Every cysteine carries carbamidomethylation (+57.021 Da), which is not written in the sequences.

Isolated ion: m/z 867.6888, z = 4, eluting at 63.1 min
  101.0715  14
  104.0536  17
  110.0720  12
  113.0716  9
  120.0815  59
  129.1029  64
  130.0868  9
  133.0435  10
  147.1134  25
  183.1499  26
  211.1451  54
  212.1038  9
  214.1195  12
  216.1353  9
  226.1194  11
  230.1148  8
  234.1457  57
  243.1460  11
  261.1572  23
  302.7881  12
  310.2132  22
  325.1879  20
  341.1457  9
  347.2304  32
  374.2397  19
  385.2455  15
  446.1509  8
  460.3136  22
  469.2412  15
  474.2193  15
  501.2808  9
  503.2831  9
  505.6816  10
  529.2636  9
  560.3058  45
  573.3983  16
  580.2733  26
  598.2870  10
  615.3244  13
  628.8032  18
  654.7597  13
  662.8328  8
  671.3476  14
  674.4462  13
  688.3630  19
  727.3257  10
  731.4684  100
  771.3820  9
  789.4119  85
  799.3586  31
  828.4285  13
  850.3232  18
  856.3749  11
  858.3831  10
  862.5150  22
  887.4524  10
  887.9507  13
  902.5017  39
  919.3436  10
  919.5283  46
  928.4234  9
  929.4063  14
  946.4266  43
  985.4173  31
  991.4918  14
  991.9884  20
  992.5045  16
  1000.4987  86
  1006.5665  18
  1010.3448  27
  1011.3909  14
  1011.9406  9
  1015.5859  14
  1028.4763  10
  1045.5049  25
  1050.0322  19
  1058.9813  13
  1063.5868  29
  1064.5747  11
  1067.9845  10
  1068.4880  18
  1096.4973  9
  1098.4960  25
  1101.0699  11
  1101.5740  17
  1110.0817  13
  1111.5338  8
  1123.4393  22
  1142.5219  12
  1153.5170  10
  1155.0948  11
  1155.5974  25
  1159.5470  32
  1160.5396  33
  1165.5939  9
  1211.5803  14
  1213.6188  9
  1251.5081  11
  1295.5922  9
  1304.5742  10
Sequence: DSENKGPAFVNPLVPENKEEEELITQGELNK
ID confidence: very strong
Elemental formula: C150H239N39O55; Error: +4.5 ppm; Intensity explained: 48%; Species: Rattus norvegicus; Precursor neutral mass: 3466.726 Da; Order taken from the database: D1-N4, K5-A8, P15-E16, N17-E22
Fragment annotation: 1000.4987 (y17++), 789.4119 (y7), 129.1029 (y1-H2O), 120.0815 (F immonium), 560.3058 (y5), 946.4266 (b9), 902.5017 (y8), 1159.5470 (b11), 799.3586 (b8), 580.2733 (b11++), 147.1134 (y1), 1155.5974 (y20++ 13C), 1045.5049 (b10), 261.1572 (y2), 310.2132 (internal-PLV), 325.1879 (internal-NPL), 991.9884 (y17-NH3++), 1050.0322 (y18++), 688.3630 (y6), 374.2397 (y3), 628.8032 (b12++), 469.2412 (internal-PENK), 929.4063 (b9-NH3), 671.3476 (y6-NH3), 1015.5859 (y9), 101.0715 (Q immonium), 991.4918 (y17-H2O++), 887.9507 (y15++ 13C), 1142.5219 (b11-NH3), 1155.0948 (y20++), 226.1194 (internal-GPA), 243.1460 (y2-H2O), 1028.4763 (b10-NH3), 598.2870 (internal-PENKE), 727.3257 (internal-PENKEE), 887.4524 (y15++), 130.0868 (y1-NH3), 928.4234 (b9-H2O), 341.1457 (internal-PEN), 503.2831 (y4), 446.1509 (b4)
Apparently also in the isolation window: KESESCDCLQGFQLTHSLGGGTGSGM[Oxidation]GTLLISK (4+, m/z 868.66): 234.1457 (y2), 347.2304 (y3), 460.3136 (y4), 474.2193 (b4), 573.3983 (y5), 674.4462 (y6), 731.4684 (y7)

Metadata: The study covers Mus musculus and Rattus norvegicus. Proteolysis: trypsin. Fragmentation method: HCD.